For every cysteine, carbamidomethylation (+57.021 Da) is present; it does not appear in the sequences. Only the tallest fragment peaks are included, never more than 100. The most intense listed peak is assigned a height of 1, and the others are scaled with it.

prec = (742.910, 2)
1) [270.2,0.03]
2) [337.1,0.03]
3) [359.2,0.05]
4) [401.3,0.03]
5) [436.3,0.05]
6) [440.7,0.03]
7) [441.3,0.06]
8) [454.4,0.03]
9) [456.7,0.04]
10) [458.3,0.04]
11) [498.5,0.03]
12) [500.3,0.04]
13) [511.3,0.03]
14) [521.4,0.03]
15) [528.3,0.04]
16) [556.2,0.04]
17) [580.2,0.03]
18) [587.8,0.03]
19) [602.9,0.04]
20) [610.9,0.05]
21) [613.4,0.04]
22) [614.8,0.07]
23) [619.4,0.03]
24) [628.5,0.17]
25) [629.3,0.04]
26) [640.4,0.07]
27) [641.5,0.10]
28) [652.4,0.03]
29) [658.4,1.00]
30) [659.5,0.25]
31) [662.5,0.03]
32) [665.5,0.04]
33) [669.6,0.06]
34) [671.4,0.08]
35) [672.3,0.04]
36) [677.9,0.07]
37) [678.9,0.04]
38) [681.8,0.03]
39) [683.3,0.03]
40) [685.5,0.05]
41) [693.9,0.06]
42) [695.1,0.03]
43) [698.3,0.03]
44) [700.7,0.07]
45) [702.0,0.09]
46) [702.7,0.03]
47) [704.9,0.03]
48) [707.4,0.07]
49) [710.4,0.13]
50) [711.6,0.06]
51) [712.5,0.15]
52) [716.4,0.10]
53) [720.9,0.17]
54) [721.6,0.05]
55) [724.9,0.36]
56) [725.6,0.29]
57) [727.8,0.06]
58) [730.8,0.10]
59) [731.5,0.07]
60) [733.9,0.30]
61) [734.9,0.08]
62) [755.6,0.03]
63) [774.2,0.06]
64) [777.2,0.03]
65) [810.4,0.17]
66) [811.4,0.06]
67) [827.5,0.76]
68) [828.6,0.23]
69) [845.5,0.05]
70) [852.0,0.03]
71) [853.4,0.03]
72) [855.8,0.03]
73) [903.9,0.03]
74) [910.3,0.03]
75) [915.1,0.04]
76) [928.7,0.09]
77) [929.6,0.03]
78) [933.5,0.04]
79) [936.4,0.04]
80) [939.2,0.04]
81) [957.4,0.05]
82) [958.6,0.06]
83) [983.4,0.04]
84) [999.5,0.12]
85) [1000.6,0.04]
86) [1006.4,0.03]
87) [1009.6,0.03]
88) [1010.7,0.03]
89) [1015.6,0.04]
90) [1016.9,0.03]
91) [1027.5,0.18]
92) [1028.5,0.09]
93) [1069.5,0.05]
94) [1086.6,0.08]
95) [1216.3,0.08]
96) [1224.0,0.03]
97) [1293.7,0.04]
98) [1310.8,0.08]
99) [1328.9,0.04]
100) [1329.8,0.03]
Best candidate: RLEEIADTVPVSR
Confidence: very strong
Calculated monoisotopic mass: 1483.7995 Da
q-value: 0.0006
Protein: T-complex protein 1 subunit epsilon (Tb11.01.5860, Q382B2)
Species: Trypanosoma brucei
Neutral mass: 1483.805 Da
Residues whose order the peaks leave open: R1-E3, P10-S12
Fragment assignments: 458.3 [y4], 658.4 [y6 +TV], 1086.6 [y10], 528.3 [b4], 641.5 [b5 +I], 712.5 [b6 +A], 827.5 [b7 +D], 928.7 [b8 +T], 1310.8 [b12], 441.3 [y4-NH3], 640.4 [y6-H2O], 755.6 [y7-H2O], 511.3 [b4-NH3], 810.4 [b7-NH3], 1009.6 [b9-H2O], 1293.7 [b12-NH3], 500.3 [a4], 613.4 [a5], 733.9 [precursor-H2O++], 659.5 [y6 M+1], 811.4 [b7-NH3 M+1], 828.6 [b7 M+1], 929.6 [b8 M+1]

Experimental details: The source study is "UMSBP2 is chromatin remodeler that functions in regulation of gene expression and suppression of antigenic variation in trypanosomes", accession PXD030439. The sample is from Trypanosoma brucei. Digestion enzyme: trypsin. The measurements used LTQ Orbitrap as the mass spectrometer and CID for fragmentation. Fragments were measured at unit resolution, so match them within 0.5 m/z.